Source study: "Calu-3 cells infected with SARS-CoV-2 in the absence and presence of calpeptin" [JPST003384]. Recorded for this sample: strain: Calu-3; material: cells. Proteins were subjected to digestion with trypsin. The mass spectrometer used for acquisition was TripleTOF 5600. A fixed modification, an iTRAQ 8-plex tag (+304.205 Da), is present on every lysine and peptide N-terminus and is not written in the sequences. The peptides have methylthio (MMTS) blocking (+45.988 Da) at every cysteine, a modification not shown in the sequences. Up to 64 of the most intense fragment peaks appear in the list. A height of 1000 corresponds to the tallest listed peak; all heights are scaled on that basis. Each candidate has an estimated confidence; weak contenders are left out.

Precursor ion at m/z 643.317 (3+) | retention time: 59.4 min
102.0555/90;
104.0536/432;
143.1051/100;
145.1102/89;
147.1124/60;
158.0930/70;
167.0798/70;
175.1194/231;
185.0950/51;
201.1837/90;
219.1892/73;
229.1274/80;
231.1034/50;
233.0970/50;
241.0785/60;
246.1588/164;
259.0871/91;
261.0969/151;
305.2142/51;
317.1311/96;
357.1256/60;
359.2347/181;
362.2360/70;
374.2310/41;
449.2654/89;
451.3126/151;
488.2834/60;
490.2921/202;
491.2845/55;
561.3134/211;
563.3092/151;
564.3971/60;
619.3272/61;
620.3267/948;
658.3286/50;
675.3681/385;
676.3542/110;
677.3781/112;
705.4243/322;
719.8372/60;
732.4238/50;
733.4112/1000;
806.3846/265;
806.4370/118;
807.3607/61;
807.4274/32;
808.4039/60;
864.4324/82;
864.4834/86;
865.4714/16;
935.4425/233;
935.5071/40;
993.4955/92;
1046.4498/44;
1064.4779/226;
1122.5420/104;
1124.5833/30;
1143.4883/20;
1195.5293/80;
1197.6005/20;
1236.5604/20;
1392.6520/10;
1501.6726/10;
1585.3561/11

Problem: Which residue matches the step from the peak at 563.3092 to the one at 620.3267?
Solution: The distance between the peaks is 57.0175, which fits the residue mass of glycine (G), 57.0215.

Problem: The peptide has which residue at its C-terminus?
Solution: Residue: arginine (R).

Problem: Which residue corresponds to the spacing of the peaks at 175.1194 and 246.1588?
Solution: Measured gap 71.0394 versus residue mass 71.0371: a match to alanine (A).

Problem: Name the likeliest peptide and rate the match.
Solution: SGGGGLMEEMNAMLAR [confident, 99%]

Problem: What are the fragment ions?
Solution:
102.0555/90 imm. E;
104.0536/432 imm. M;
143.1051/100 ?;
145.1102/89 ?;
147.1124/60 ?;
158.0930/70 y1-NH3+;
167.0798/70 ?;
175.1194/231 y1+;
185.0950/51 ?;
201.1837/90 ?;
219.1892/73 ?;
229.1274/80 y2-NH3+;
231.1034/50 ?;
233.0970/50 ?;
241.0785/60 ?;
246.1588/164 y2+;
259.0871/91 ?;
261.0969/151 ?;
305.2142/51 intact tag;
317.1311/96 ?;
357.1256/60 ?;
359.2347/181 y3+;
362.2360/70 ?;
374.2310/41 ?;
449.2654/89 b2+;
451.3126/151 ?;
488.2834/60 b3-H2O+;
490.2921/202 ?;
491.2845/55 ?;
561.3134/211 y5+;
563.3092/151 b4+;
564.3971/60 ?;
619.3272/61 ?;
620.3267/948 b5+;
658.3286/50 y6-NH3+;
675.3681/385 y6+;
676.3542/110 ?;
677.3781/112 ?;
705.4243/322 ?;
719.8372/60 ?;
732.4238/50 ?;
733.4112/1000 b6+;
806.3846/265 ?;
806.4370/118 ?;
807.3607/61 ?;
807.4274/32 ?;
808.4039/60 ?;
864.4324/82 ?;
864.4834/86 ?;
865.4714/16 ?;
935.4425/233 y8+;
935.5071/40 ?;
993.4955/92 b8+;
1046.4498/44 ?;
1064.4779/226 y9+;
1122.5420/104 b9+;
1124.5833/30 ?;
1143.4883/20 ?;
1195.5293/80 y10+;
1197.6005/20 ?;
1236.5604/20 ?;
1392.6520/10 ?;
1501.6726/10 ?;
1585.3561/11 ?